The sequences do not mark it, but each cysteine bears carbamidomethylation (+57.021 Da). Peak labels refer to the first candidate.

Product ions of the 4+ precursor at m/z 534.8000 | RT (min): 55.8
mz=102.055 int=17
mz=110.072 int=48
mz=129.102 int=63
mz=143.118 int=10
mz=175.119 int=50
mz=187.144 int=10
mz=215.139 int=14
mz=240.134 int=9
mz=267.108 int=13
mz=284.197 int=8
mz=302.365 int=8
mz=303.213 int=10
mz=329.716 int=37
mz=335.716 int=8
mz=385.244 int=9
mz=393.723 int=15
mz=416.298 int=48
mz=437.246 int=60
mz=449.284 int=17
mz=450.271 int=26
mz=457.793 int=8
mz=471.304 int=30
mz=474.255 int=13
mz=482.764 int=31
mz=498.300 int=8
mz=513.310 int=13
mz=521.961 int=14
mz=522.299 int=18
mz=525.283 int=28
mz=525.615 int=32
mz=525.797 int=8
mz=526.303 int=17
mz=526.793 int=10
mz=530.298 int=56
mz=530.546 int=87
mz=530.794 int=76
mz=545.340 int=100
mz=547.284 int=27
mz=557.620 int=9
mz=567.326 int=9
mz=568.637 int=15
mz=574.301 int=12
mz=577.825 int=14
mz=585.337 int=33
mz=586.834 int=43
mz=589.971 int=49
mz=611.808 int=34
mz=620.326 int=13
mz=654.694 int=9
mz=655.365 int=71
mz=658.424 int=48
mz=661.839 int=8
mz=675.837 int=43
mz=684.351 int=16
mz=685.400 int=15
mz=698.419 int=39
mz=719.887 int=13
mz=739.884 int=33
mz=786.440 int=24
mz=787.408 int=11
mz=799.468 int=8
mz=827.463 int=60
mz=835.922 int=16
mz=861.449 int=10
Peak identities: 175.119 = y1 +R, 303.213 = y2 +K, 416.298 = y3 +L, 545.340 = y4 +E, 658.424 = y5 +L, 329.716 = y5++, 457.793 = y7++ +QK, 586.834 = y9++ +EE, 655.365 = y10++ +H, 437.246 = y10+++, 719.887 = y11++ +E, 498.300 = b4, 585.337 = b5 +S, 698.419 = b6 +L, 827.463 = b7 +E, 482.764 = b8++ +H, 547.284 = b9++ +E, 611.808 = b10++ +E, 675.837 = b11++ +Q, 739.884 = b12++ +K, 574.301 = b14+++ +LE, 654.694 = b16+++ +LK, 449.284 = y7-NH3++, 513.310 = y8-H2O++, 577.825 = y9-H2O++, 567.326 = b5-H2O, 474.255 = b8-NH3++, 799.468 = a7, 530.298 = precursor-H2O++++, 530.546 = precursor-NH3++++, 267.108 = internal-EH, 102.055 = imm(E), 110.072 = imm(H), 530.794 = precursor-NH3++++ isotope
Peptide matches: {"LREVSLEHEEQKLELKR": 0.99}
Mods: none
Chemical formula: C92H158N28O30
Monoisotopic mass: 2135.1699 Da
Precursor error: +0.5 ppm
Bonds covered: 13 of 16
Species: Homo sapiens
Neutral mass: 2135.171 Da
Order taken from the database: L1-V4

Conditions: The sample comes from Homo sapiens. Recorded for this sample: material: cultured breast cancer cells. The sample was digested using trypsin. MS2 fragmentation method: HCD.